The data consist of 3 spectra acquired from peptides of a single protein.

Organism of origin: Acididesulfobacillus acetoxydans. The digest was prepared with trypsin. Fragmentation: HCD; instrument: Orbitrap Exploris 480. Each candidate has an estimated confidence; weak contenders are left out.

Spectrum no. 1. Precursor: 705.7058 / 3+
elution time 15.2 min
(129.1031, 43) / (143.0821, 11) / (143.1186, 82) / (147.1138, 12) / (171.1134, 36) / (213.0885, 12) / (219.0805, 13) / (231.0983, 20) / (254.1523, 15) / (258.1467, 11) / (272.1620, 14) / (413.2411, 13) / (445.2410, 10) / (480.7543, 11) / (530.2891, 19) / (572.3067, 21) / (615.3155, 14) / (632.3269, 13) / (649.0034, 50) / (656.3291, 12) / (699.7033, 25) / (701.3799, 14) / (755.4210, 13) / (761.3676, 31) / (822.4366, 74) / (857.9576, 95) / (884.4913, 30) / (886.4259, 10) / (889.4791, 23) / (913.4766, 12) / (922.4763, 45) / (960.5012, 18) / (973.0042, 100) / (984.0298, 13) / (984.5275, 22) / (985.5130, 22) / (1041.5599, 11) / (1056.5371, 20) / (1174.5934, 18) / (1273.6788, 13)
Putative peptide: GITEAGGQKVDVAKEAEGVEK (0.99)
Identified fragments: y1-H2O 129.1031 | a2 143.1186 | y1 147.1138 | b2 171.1134 | internal-TE-H2O 213.0885 | internal-TE 231.0983 | b3-H2O 254.1523 | y2-H2O 258.1467 | b3 272.1620 | y8²⁺ 445.2410 | y9²⁺ 480.7543 | y10²⁺ 530.2891 | y6 632.3269 | y19³⁺ 649.0034 | prec-H2O³⁺ 699.7033 | y13²⁺ 701.3799 | y7 761.3676 | y16²⁺ 822.4366 | y17²⁺ 857.9576 | y8 889.4791 | y18-H2O²⁺ 913.4766 | y18²⁺ 922.4763 | y9 960.5012 | y19²⁺ 973.0042 | y10-H2O 1041.5599 | b11 1056.5371 | y11 1174.5934 | y12 1273.6788

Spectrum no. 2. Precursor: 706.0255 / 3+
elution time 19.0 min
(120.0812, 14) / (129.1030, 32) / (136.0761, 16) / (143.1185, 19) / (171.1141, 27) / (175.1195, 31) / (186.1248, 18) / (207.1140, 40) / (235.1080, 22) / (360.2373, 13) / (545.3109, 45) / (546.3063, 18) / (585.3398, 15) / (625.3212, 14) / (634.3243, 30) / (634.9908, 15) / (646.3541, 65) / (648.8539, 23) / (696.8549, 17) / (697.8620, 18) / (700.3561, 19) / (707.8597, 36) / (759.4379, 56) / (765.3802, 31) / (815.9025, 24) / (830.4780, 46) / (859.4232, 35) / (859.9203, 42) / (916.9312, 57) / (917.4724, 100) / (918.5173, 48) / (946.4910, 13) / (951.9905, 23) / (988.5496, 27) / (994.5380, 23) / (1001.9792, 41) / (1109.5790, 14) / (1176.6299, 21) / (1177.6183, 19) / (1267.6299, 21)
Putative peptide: IGIDSTDFGTDSGTNFKGKR (0.90)
Identified fragments: imm(F) 120.0812 | a2 143.1185 | b2 171.1141 | y1 175.1195 | y3 360.2373 | y12-H2O²⁺ 625.3212 | y12²⁺ 634.3243 | prec-NH3³⁺ 700.3561 | y13²⁺ 707.8597 | y14²⁺ 765.3802 | y15²⁺ 815.9025 | y16²⁺ 859.4232 | y16²⁺ 13C 859.9203 | y17²⁺ 916.9312 | y9 994.5380 | y19²⁺ 1001.9792 | y10 1109.5790 | y12 1267.6299

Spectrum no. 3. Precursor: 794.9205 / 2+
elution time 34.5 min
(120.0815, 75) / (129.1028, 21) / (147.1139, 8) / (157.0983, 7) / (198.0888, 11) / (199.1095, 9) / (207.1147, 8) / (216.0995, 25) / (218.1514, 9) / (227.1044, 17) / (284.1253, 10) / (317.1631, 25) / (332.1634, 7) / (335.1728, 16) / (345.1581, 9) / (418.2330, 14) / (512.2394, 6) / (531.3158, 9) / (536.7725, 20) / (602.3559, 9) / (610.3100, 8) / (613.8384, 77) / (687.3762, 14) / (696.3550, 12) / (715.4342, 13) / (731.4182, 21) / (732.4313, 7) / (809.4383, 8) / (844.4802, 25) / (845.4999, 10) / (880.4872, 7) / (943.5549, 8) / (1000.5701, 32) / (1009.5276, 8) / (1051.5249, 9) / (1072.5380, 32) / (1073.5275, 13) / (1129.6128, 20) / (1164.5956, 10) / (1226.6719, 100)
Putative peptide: AGSFPEGVELAIAEAK (0.99)
Identified fragments: imm(F) 120.0815 | y1-H2O 129.1028 | y1 147.1139 | internal-GV 157.0983 | b3-H2O 198.0888 | internal-PE-CO 199.1095 | b3 216.0995 | y2 218.1514 | internal-PE 227.1044 | internal-PEG 284.1253 | b4-H2O 345.1581 | y4 418.2330 | internal-PEGVE 512.2394 | y5 531.3158 | y6 602.3559 | y12²⁺ 613.8384 | y13²⁺ 687.3762 | y7 715.4342 | y8 844.4802 | y9 943.5549 | y10 1000.5701 | y11 1129.6128 | y12 1226.6719
Looks chimeric with: SPFLEKYADLFPEDPMKEVK/3 at m/z 795.08, with b3 332.1634 | y6 731.4182 | y9 1072.5380 | b10 1164.5956

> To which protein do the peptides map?
UDP-N-acetylmuramoylalanine--D-glutamate ligase (murD, A0A8S0X6Y9).

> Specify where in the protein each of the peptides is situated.
IGIDSTDFGTDSGTNFKGKR (2-21), AGSFPEGVELAIAEAK (414-429), GITEAGGQKVDVAKEAEGVEK (473-493).

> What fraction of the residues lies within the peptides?
covered=57; length=515 residues; coverage=11%